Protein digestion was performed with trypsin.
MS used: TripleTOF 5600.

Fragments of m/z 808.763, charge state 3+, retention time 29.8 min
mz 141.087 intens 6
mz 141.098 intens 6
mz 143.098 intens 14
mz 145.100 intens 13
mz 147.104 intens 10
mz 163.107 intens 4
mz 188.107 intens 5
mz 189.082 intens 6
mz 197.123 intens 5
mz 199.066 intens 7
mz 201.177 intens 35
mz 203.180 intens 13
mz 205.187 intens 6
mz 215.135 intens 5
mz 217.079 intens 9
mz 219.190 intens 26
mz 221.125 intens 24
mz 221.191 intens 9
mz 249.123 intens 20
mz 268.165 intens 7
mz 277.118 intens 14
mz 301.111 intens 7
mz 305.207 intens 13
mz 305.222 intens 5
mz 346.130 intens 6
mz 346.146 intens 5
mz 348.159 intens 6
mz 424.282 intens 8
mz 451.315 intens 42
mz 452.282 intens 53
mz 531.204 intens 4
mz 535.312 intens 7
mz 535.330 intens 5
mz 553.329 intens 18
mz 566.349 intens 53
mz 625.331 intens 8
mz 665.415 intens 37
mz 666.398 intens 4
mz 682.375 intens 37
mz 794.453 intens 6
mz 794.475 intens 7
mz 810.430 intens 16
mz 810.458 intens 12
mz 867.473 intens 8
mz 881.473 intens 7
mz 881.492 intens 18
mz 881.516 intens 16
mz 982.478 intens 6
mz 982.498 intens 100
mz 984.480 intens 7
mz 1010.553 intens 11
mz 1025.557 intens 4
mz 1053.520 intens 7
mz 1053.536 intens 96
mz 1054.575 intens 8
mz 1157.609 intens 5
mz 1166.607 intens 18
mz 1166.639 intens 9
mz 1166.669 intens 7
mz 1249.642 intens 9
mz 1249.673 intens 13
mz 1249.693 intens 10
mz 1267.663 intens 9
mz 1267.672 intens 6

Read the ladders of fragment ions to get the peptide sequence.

Precursor (3+) at m/z 808.763: neutral mass 2423.267 Da.

y ions, from the C-terminus, starting at water plus a proton (19.018):
y1 451.315: +432.297 = K(+304.21)
y2 566.349: +115.034 = D
y3 665.415: +99.066 = V
y4 794.453: +129.038 = E
y5 881.492: +87.039 = S
y7 1157.609: +276.117 = a gap that could be E + F
Between the last y ion and the whole peptide (MH+): 1266.67 = a gap (residues unknown)

Beginning at a proton (1.007), read the b ions from the N-terminus:
b1 452.282: +451.275 = F with the terminal +304.21
b2 553.329: +101.047 = T
b3 682.375: +129.046 = E
b4 810.430: +128.055 = Q
b6 982.478: +172.048 = a gap that could be D + G
b7 1053.520: +71.042 = A
b8 1166.607: +113.087 = L/I
b9 1267.663: +101.056 = T

Sequence with mass gaps: (+304.21)-FTEQ[gap 172.048]ALT[gap 276.117]SEVDK(+304.21). Leu and Ile weigh the same, so both are written L.

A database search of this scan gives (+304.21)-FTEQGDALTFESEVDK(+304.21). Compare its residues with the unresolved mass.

172.048 Da is GD, whose residues add up to 172.048.
276.117 Da is FE, whose residues add up to 276.111.
Peptide mass: 2423.232 Da (calculated).

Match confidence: 99%
Explained peaks:
424.282,a1
451.315,y1
452.282,b1
535.312,b2-H2O
553.329,b2
566.349,y2
665.415,y3
682.375,b3
794.453,y4
810.430,b4
881.492,y5
982.478,b6
1053.520,b7
1157.609,y7
1166.607,b8
1249.642,b9-H2O
1267.663,b9